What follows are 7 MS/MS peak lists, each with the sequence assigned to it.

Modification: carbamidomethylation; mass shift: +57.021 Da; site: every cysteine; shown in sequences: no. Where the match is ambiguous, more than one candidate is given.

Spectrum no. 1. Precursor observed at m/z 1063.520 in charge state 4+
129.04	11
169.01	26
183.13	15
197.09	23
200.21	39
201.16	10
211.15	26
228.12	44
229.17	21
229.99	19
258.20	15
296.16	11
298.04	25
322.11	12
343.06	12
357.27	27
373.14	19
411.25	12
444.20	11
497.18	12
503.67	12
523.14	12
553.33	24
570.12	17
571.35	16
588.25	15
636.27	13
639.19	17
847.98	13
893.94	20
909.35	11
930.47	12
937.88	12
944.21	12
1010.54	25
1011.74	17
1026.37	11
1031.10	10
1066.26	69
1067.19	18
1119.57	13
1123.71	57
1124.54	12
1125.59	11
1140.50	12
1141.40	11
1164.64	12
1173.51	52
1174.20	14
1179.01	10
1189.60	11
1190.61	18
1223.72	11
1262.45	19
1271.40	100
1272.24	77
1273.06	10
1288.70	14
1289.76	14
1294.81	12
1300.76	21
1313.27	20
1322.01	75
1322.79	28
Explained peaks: 200.21 a2, 211.15 b2-NH3, 228.12 b2, 357.27 b3, 639.19 y5, 847.98 y22^3, 944.21 b8, 1010.54 y8, 1011.74 y8 iso1, 1066.26 y18^2, 1123.71 y19^2, 1173.51 y20^2, 1189.60 b22^2, 1271.40 y22^2, 1288.70 y10, 1322.01 y23^2
Peptide call: NLEPCDNTPIIDNITPVVDGISAEKEKYDEEITSLYR
How sure: 90%

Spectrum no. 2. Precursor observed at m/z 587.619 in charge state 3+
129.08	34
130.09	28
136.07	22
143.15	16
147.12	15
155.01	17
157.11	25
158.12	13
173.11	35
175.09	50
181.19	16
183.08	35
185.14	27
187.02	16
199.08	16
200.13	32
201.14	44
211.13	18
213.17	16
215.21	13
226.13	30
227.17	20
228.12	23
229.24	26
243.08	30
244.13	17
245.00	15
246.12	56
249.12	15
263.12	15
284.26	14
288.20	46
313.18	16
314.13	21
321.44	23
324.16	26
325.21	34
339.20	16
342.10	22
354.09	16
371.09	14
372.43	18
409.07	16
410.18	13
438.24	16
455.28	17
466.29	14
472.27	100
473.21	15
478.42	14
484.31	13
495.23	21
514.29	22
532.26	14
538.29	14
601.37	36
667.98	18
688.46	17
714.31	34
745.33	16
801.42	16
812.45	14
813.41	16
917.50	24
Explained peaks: 157.11 y1-H2O, 175.09 y1, 200.13 a2, 211.13 b2-NH3, 228.12 b2 or y2-H2O, 246.12 y2, 314.13 a3, 324.16 b3-H2O, 342.10 b3, 438.24 b4-NH3, 455.28 b4, 472.27 y4, 473.21 y4 iso1, 495.23 b5-NH3, 601.37 y5, 714.31 y6, 801.42 y7, 813.41 b8-H2O
Peptide call: QVNLGFGDESLEPEAR
How sure: 99%

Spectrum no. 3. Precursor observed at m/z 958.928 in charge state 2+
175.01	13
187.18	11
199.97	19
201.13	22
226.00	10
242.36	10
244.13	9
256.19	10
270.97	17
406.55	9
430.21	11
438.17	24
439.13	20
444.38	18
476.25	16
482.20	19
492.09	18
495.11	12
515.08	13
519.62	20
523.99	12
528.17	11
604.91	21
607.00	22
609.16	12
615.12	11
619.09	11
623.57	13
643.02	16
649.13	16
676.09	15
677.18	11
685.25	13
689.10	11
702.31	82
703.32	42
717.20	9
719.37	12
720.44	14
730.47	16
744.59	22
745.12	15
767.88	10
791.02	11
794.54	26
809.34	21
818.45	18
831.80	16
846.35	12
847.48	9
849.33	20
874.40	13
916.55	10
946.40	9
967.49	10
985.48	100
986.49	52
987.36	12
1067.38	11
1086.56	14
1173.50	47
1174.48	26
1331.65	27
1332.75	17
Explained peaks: 175.01 y1, 201.13 b2, 244.13 a3, 476.25 y4, 702.31 y6, 703.32 y6 iso1, 744.59 b8, 967.49 y9-H2O, 985.48 y9, 986.49 y9 iso1, 1086.56 y10 or b12, 1173.50 y11, 1174.48 y11 iso1, 1331.65 y13, 1332.75 y13 iso1
Peptide call: EAAQGEGTSTPGEPEATER
How sure: 99%

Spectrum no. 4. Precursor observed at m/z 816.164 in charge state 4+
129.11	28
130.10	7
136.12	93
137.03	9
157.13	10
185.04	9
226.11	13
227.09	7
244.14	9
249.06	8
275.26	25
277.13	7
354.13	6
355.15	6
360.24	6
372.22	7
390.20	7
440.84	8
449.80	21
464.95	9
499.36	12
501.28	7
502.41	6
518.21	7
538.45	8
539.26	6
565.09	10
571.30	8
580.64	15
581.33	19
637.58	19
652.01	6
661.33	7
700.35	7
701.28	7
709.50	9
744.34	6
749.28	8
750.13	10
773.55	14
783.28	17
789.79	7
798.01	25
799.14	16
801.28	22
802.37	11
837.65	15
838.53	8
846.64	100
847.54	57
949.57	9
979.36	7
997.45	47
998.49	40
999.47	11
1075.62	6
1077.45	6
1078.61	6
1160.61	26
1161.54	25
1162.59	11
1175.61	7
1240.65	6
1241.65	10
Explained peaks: 129.11 y1-H2O, 136.12 Imm-Y, 157.13 a2, 185.04 b2, 275.26 y2, 372.22 y3-H2O, 390.20 y3, 449.80 b9^2, 499.36 b10^2, 501.28 y4-NH3, 518.21 y4, 571.30 b6, 637.58 b12^2, 700.35 b7, 798.01 y15^2, 801.28 b8, 802.37 b8 iso1, 837.65 y16-H2O^2, 846.64 y16^2, 949.57 y8, 979.36 b10-H2O, 997.45 b10, 1160.61 b11, 1240.65 y11
Peptide call: SPEEGAETPVYLALLPPGAEGPHGQFVQDKK
How sure: 90%

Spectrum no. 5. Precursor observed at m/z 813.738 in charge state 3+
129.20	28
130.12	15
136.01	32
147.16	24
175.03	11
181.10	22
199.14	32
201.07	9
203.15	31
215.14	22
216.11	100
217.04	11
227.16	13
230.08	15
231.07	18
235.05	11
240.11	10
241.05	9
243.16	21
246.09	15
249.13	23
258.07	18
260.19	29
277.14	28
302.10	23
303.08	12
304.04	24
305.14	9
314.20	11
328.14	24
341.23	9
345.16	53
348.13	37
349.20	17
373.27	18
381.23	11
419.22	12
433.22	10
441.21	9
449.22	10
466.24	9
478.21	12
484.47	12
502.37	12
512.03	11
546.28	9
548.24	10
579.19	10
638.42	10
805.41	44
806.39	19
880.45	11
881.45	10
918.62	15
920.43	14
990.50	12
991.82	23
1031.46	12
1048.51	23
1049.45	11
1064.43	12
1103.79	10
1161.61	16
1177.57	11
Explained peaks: 147.16 y1, 199.14 b2-NH3, 216.11 b2, 243.16 y2-NH3, 260.19 y2, 328.14 b3-NH3, 345.16 b3, 373.27 y3, 441.21 b4-NH3, 502.37 y4, 805.41 y7, 918.62 y8, 991.82 y18^2, 1048.51 y19^2
Peptide call: SQELGGQQEHQDLALTSDELLK
How sure: 99%

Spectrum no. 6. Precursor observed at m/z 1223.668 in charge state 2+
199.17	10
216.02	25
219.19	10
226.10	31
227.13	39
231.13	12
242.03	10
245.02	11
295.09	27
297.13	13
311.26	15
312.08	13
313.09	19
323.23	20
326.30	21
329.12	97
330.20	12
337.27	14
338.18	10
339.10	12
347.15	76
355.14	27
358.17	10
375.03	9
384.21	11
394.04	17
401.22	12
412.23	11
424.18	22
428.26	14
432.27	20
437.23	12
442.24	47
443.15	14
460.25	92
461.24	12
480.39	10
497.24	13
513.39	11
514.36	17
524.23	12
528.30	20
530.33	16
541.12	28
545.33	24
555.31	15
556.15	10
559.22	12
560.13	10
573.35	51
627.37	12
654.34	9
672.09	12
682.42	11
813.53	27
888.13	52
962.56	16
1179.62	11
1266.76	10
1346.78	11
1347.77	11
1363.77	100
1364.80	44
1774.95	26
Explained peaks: 219.19 b2, 231.13 y2-NH3, 329.12 b3-H2O, 347.15 b3, 358.17 y3-H2O, 432.27 a4, 442.24 b4-H2O, 460.25 b4, 461.24 b4 iso1, 513.39 y5-NH3, 530.33 y5, 545.33 a5, 555.31 b5-H2O, 573.35 b5, 654.34 b6-H2O, 682.42 y12^2, 813.53 y7, 888.13 y17^2, 1179.62 y10, 1266.76 y11, 1346.78 b14-H2O or y12-NH3, 1363.77 y12, 1774.95 y17
Peptide call: MSQLLVPGASVPSPLRPWGPQTK
How sure: 99%

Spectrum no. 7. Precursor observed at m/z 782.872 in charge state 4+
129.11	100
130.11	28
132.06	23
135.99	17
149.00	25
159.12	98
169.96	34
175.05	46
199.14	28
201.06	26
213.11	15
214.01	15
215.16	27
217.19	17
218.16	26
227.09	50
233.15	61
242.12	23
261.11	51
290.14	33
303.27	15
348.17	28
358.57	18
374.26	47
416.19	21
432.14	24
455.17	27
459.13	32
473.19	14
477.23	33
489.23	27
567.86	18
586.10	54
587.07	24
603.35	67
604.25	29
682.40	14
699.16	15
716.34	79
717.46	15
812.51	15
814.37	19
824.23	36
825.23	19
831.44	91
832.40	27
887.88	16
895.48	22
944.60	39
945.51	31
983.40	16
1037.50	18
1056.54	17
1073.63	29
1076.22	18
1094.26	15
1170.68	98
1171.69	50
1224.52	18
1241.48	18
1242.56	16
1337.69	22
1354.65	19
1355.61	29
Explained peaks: 135.99 Imm-Y, 159.12 Imm-W, 175.05 y1, 290.14 a2, 303.27 y2, 374.26 y3, 416.19 y7^2, 432.14 b3, 489.23 y4, 586.10 y10^2, 603.35 y5, 604.25 y5 iso1, 716.34 y6, 717.46 y6 iso1, 814.37 y7-NH3, 824.23 y14^2, 831.44 y7, 832.40 y7 iso1, 887.88 y15^2, 944.60 y8 or y16^2, 983.40 b8, 1056.54 y9-NH3, 1073.63 y9 or y18^2, 1170.68 y10, 1171.69 y10 iso1, 1224.52 b10-NH3, 1241.48 b10, 1242.56 b10 iso1, 1354.65 b11
Peptide call: WMNVGHEEEELKPYSEPELDLNDAKR
How sure: 99%

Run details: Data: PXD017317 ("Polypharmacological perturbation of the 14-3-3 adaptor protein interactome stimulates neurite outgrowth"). Species of origin: Rattus norvegicus. The study asks how semisynthetic fusicoccin-A derivatives, which promote neurite outgrowth, change the 14-3-3 protein interactome in neurons. Lysates of cultured rat cortical neurons were pulled down with GST-14-3-3 epsilon (wild type or the K49E binding mutant) in the presence of fusicoccin-A, FC-NCPC or ethanol vehicle, and the bound proteins were identified by LC-MS/MS. The protein sample was treated with trypsin for digestion. Measurements were performed with Orbitrap Fusion as the instrument. Low-resolution MS/MS; allow 0.5 m/z on fragment masses.